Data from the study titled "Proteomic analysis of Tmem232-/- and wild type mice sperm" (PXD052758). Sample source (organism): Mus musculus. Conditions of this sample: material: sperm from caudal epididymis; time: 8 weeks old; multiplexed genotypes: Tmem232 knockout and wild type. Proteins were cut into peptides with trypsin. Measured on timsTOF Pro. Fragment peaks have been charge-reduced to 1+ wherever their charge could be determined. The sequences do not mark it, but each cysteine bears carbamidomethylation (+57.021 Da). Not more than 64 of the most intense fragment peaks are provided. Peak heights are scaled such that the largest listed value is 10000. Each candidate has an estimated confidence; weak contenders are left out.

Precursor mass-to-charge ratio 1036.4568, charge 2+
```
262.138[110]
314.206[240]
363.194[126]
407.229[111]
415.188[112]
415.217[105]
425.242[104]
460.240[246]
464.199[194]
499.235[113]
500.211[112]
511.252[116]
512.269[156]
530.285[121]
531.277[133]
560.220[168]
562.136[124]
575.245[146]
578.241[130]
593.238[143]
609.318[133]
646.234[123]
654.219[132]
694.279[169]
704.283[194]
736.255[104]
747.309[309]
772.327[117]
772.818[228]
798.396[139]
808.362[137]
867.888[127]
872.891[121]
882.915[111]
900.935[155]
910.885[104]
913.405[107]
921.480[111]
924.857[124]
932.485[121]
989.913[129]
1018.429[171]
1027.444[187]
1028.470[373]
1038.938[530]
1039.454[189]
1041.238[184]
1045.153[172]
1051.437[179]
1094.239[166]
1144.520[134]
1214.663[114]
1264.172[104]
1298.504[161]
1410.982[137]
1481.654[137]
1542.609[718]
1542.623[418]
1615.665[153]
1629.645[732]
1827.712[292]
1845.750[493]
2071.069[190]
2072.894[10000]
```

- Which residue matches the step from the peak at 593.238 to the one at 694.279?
  Observed 101.041, residue mass 101.048, matched to threonine (T).

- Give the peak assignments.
  262.138 = y2 | 464.199 = y4 | 593.238 = y5 | 694.279 = y6 | 1051.437 = y9 | 1298.504 = y11 | 1542.623 = y13 | 1629.645 = y14 | 1845.750 = y16 | 314.206 = b3 | 530.285 = b5 | 1827.712 = y16-H2O | 425.242 = b4-H2O | 512.269 = b5-H2O | 609.318 = b6-H2O | 1027.444 = prec-H2O^2

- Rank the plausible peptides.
  LLSESPFSCDELTESDN(+0.98)K (very high, 99%)

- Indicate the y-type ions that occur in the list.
  y2, y4, y5, y6, y9, y11, y13, y14 and y16.

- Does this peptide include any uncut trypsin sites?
  It has none.

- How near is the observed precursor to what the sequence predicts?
  The calculated m/z comes out at 1036.4542, for an error of +2.5 ppm.